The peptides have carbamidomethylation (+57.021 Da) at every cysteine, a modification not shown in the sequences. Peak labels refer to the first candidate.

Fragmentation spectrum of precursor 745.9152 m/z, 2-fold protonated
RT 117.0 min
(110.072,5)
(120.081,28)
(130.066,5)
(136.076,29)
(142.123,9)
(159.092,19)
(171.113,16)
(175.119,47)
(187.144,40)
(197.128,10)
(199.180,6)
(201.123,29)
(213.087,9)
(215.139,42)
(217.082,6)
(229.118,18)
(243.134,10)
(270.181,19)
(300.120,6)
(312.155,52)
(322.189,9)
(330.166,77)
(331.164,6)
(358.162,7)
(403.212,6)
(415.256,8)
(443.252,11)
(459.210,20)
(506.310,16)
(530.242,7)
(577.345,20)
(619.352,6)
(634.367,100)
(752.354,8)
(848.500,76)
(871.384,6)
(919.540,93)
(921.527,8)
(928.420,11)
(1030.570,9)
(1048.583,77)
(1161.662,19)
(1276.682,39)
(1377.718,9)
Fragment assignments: 175.119: y1 | 322.189: y2 | 506.310: y4 | 577.345: y5 | 634.367: y6 | 848.500: y8 | 919.540: y9 | 1048.583: y10 | 1161.662: y11 | 1276.682: y12 | 1377.718: y13 | 215.139: b2 | 330.166: b3 | 443.252: b4 | 1030.570: y10-H2O | 197.128: b2-H2O | 312.155: b3-H2O | 187.144: a2 | 415.256: a4 | 171.113: internal LG | 201.123: internal DL-CO | 217.082: internal TD | 229.118: internal DL | 243.134: internal LE | 358.162: internal DLE | 459.210: internal TDLE | 120.081: imm. F
Rank 1: ITDLEATLGAALFR
Match confidence: very high, 99%
PTMs: none
Molecular formula: C67H111N17O21
Calculated monoisotopic mass: 1489.8140 Da
Matched intensity: 84%
Cleavages seen: 11 of 13
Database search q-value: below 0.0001
Protein: Transcriptional regulator, LysR family (Pden_0327, A1AYU7)
Stretches of unproven order: T7-L8, A11-L12

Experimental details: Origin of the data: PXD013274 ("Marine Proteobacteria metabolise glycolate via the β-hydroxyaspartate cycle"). Sample organism: Paracoccus denitrificans PD1222. Recorded for this sample: strain: PD1222; material: cells; time: mid-exponential phase; extract: SDS lysate, tryptic peptides (SP3). Enzyme used for proteolysis: trypsin. Acquired on Q Exactive.